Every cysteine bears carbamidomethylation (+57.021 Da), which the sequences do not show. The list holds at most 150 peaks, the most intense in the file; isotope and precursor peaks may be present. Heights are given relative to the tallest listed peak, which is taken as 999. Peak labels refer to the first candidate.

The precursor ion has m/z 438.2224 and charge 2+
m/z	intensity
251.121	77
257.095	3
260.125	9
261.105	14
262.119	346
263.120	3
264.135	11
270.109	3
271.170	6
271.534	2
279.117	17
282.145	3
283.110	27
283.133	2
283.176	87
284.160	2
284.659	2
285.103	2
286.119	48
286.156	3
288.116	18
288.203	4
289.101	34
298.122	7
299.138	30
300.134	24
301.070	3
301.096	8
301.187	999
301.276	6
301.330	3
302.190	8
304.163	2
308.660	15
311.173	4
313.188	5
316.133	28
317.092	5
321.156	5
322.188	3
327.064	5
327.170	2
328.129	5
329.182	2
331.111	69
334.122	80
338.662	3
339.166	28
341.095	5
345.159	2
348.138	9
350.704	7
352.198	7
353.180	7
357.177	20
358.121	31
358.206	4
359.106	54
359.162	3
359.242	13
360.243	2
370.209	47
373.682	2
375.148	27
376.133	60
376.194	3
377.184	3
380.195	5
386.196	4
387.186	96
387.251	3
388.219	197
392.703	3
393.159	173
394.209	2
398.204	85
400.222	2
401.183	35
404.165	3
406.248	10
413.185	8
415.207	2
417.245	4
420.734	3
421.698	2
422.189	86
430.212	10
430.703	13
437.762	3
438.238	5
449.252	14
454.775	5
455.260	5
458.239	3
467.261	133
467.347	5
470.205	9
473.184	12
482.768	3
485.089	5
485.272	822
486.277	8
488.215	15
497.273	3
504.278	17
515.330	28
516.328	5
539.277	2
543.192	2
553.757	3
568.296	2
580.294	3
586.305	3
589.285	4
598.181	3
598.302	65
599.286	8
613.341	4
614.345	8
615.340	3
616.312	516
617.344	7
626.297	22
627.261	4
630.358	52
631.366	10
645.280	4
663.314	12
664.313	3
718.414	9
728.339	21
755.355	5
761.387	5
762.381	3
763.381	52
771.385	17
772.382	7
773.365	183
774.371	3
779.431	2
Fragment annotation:
- y3, 359.24
- y3 13C, 360.24
- y5, 515.33
- y5 13C, 516.33
- y6-NH3, 613.34
- y6, 630.36
- y6 13C, 631.37
- y7, 761.39
Candidate sequences:
* NMDGVLAR [90%]
Modifications: none
Precursor error: -3.2 ppm
Share of listed intensity explained: 2%
Cleavages seen: 4 of 7
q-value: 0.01
Order not fixed by the main ion series: G4-V5, L6-R8
Probably co-isolated: NFMPSPGK/2 at m/z 439.21, with b2 262.12, y3 301.19, y4 388.22, b3 393.16, y5 485.27, y6 616.31, y7 763.38

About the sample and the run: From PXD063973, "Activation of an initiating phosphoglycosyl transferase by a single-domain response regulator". Source organism: Myxococcus xanthus DK 1622. Sample details: strain: DK1622 background; material: cells. Proteolysis: trypsin. MS/MS on Orbitrap Exploris 480, fragmentation by HCD.